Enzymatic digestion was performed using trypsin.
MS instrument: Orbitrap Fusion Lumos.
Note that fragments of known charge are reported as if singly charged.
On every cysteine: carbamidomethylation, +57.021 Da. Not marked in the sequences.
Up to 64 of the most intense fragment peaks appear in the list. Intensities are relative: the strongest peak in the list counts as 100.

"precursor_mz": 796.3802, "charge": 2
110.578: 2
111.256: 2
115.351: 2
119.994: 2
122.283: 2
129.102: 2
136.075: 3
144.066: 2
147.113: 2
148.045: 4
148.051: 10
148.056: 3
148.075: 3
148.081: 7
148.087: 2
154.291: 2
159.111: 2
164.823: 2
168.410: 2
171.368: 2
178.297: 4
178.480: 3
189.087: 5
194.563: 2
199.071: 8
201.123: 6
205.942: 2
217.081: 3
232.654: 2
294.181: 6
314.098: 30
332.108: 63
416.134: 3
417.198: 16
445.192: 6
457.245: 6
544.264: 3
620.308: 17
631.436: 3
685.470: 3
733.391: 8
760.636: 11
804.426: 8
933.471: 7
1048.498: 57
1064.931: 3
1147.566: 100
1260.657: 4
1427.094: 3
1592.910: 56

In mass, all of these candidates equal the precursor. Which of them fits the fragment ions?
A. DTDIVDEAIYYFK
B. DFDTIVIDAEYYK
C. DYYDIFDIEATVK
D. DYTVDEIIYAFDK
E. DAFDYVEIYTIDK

Choose A, DTDIVDEAIYYFK.

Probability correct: 99%
Explained peaks: [(1147.566, "y9"), (332.108, "b3"), (1048.498, "y8"), (314.098, "b3-H2O"), (620.308, "y4"), (417.198, "a4"), (199.071, "b2-H2O"), (804.426, "y6"), (733.391, "y5"), (933.471, "y7"), (445.192, "b4"), (294.181, "y2"), (457.245, "y3"), (189.087, "a2"), (1260.657, "y10"), (136.075, "immonium Y"), (217.081, "b2"), (544.264, "b5"), (129.102, "y1-H2O"), (147.113, "y1")]